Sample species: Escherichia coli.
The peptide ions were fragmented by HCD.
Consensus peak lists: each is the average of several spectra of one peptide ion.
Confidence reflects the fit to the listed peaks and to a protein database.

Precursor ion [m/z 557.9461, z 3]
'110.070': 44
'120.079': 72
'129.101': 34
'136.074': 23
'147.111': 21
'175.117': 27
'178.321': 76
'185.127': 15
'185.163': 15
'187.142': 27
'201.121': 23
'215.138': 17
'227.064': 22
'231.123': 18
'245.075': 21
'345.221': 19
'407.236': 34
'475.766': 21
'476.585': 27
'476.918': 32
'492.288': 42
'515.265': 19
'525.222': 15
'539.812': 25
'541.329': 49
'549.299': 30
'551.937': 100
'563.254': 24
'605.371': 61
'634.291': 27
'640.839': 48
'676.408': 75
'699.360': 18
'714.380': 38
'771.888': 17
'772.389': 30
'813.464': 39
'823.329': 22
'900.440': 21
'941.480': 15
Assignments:
175.117 y1
345.221 y3
492.288 y4
605.371 y5
676.408 y6
813.464 y7
407.236 y7++
475.766 y8++
539.812 y9++
640.839 y11++
714.380 y12++
476.585 y12+++
771.888 y13++
245.075 b2
227.064 b2-H2O
525.222 b9-H2O++
551.937 parent-H2O+++
185.127 int AL
110.070 imm. H
120.079 imm. F
476.918 y12+++ isotope
772.389 y13++ isotope
Suggested sequence: EDFSDKHHALFLGR (99%)
Formula: C75H110N22O22
Theoretical neutral mass: 1670.8165 Da
Taxon: Escherichia coli
Stretches of unproven order: S4-D5, L12-G13